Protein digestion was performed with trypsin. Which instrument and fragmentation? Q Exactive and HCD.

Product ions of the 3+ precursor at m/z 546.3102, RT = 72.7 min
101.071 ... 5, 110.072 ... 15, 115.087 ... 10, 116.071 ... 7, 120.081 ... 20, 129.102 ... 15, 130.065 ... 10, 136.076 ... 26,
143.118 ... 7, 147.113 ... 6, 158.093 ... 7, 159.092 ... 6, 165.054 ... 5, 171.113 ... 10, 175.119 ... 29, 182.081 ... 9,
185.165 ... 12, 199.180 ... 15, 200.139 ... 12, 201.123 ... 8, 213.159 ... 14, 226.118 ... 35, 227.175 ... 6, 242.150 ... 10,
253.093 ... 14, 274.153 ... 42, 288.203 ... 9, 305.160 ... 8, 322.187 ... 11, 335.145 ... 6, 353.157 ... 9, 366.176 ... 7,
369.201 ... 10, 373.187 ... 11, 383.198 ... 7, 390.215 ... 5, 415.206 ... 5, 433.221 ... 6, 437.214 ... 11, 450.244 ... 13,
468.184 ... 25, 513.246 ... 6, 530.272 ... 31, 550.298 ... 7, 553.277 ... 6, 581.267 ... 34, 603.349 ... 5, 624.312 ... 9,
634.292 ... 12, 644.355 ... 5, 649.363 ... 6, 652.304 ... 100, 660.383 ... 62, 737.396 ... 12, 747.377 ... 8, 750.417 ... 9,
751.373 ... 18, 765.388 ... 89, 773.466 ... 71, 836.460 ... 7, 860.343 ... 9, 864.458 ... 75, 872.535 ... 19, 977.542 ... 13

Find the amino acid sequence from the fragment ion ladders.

Neutral mass 1635.909 Da (precursor m/z 546.3102, 3+).

y ladder, read from the C-terminal end, beginning with water plus a proton (19.018):
y1 175.119: +156.101 = R
y2 322.187: +147.068 = F
y3 450.244: +128.057 = Q
y5 660.383: +210.139 = tentatively L/I + P, order unknown
y6 773.466: +113.083 = L/I
y7 872.535: +99.069 = V
Gap between the last y ion and the whole peptide (MH+): 764.38 = an unassigned stretch

b fragments, read from the N-terminus, starting with one proton (1.007):
b 353.157: +352.150 = an unassigned stretch
b 468.184: +115.027 = D
b 581.267: +113.083 = L/I
b 652.304: +71.037 = A
b 765.388: +113.084 = L/I
b 864.458: +99.070 = V
b 977.542: +113.084 = L/I

These steps get as far as <352.150>DLALVL<210.139>QFR, leaving the gaps open. Read L as L or I.

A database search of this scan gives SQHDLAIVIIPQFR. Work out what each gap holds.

SQH weighs 352.150, for the gap of 352.150.
IP weighs 210.137, for the gap of 210.139.
The whole peptide comes to 1635.910 Da, against 1635.909 measured.

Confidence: near certain, 99%
Ion assignments:
* 101.071 = immonium Q
* 110.072 = immonium H
* 120.081 = immonium F
* 158.093 = y(1)-17
* 175.119 = y(1)
* 185.165 = internal-IV-28
* 199.180 = internal-II-28
* 213.159 = internal-IV
* 226.118 = internal-PQ
* 227.175 = internal-II
* 253.093 = internal-HD
* 274.153 = y(4)^2+
* 305.160 = y(2)-17
* 322.187 = y(2)
* 335.145 = b(3)-18
* 353.157 = b(3)
* 366.176 = internal-HDL
* 373.187 = internal-PQF
* 383.198 = b(7)^2+
* 433.221 = y(3)-17
* 437.214 = internal-HDLA
* 450.244 = y(3)
* 468.184 = b(4)
* 530.272 = y(4)-17
* 581.267 = b(5)
* 624.312 = a(6)
* 634.292 = b(6)-18
* 649.363 = b(12)-18^2+
* 652.304 = b(6)
* 660.383 = y(5)
* 737.396 = a(7)
* 747.377 = b(7)-18
* 765.388 = b(7)
* 773.466 = y(6)
* 836.460 = a(8)
* 864.458 = b(8)
* 872.535 = y(7)
* 977.542 = b(9)